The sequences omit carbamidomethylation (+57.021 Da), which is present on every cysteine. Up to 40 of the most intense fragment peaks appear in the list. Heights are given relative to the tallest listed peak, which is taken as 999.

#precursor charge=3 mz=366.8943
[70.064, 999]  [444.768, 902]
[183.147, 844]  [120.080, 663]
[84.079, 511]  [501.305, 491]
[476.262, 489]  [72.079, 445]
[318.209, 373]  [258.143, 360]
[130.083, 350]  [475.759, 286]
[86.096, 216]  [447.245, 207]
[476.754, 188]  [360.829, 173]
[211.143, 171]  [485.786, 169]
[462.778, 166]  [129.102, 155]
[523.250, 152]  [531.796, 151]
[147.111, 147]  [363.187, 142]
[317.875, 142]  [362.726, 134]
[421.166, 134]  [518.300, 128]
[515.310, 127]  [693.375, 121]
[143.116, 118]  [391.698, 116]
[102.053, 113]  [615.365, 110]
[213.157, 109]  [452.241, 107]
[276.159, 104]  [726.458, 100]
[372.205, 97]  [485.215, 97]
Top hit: PIFRPLVEK (confidence 98%)
Modified residues: none | Specificity: one end was not made by the enzyme
Fragment assignments: 147.11 y1 +K; 276.16 y2 +E; 444.77 y7++; 501.31 y8++ +I; 211.14 b2 +PI; 362.73 b6++; 129.10 y1-H2O; 130.08 y1-NH3; 258.14 y2-H2O; 183.15 a2; 213.16 int LV; 70.06 Imm-P; 72.08 Imm-V; 84.08 Imm-K-NH3; 86.10 Imm-L/I; 102.05 Imm-E; 120.08 Imm-F

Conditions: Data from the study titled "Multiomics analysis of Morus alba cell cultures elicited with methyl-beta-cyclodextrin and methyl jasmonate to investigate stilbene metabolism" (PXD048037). This sample is of Morus alba origin. The sample: material: suspension culture cells; extract: total protein, phenol extraction, tryptic digest; time: 24 h. Digestion protease: trypsin. Instrument used: 6550 iFunnel Q-TOF LC/MS. Fragmentation used: CID.